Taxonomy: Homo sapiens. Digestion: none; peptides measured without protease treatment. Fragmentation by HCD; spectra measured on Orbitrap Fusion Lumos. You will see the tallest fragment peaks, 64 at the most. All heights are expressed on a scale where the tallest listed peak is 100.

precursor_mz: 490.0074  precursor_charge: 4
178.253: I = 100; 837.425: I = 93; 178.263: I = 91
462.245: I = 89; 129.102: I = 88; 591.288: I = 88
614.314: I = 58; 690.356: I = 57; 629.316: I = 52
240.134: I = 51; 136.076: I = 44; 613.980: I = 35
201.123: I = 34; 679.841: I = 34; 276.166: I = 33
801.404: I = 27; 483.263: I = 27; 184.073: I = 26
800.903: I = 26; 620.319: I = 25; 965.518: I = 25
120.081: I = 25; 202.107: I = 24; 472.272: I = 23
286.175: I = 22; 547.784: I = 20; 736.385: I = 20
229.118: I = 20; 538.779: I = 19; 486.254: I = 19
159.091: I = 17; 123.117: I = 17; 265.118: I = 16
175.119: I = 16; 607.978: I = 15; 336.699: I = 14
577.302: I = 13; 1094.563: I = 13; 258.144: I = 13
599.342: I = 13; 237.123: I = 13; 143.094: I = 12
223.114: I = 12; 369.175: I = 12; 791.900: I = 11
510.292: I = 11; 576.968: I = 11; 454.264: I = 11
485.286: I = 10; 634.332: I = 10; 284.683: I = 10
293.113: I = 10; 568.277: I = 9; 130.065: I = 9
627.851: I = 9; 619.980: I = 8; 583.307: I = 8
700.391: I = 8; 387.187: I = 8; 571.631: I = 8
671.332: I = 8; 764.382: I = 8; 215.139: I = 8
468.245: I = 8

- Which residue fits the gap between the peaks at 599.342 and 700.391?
  A gap of 101.049 fits threonine (T), residue mass 101.048.

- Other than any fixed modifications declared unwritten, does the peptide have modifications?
  The answer is no.

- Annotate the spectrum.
  y1 +R at 175.12, y2 +T at 276.17, y3 +W at 462.25, y4 +E at 591.29, y5 +V at 690.36, y6 +F at 837.43, y7 +K at 965.52, y7²⁺ at 483.26, y8 +E at 1094.56, y8²⁺ at 547.78, y9²⁺ +Y at 629.32, y10²⁺ +T at 679.84, y11²⁺ +L at 736.39, y12²⁺ +E at 800.90, y13³⁺ +K at 576.97, y14³⁺ +E at 619.98, b2 +VE at 229.12, b4 +KE at 486.25, b5 +L at 599.34, b6 +T at 700.39, b10²⁺ at 634.33, y3-NH3²⁺ at 223.11, y8-H2O²⁺ at 538.78, y10-NH3²⁺ at 671.33, y12-H2O²⁺ at 791.90, b4-H2O at 468.25, a2 at 201.12, int LT at 215.14, int TY-CO at 237.12, int EK-H2O at 240.13, int EK at 258.14, int TY at 265.12, int YE at 293.11, int EKE-H2O at 369.18, int EKE at 387.19, int KELT at 472.27, int YEKF at 568.28, immonium F at 120.08, immonium Y at 136.08, immonium W at 159.09, y13³⁺ isotope at 577.30, y12²⁺ isotope at 801.40

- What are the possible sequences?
  VEKELTYEKFVEWTR (confidence 0.99)

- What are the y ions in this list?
  y1, y2, y3, y4, y5, y6, y7, y8, y9, y10, y11, y12, y13 and y14.

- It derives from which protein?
  Serpin B6 (SERPINB6, P35237), residues 244 to 258.

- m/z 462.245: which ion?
  That's y3 at m/z 462.245, in other words the last 3 residues (WTR), charge 1+.

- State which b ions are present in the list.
  b2, b4, b5, b6 and b10.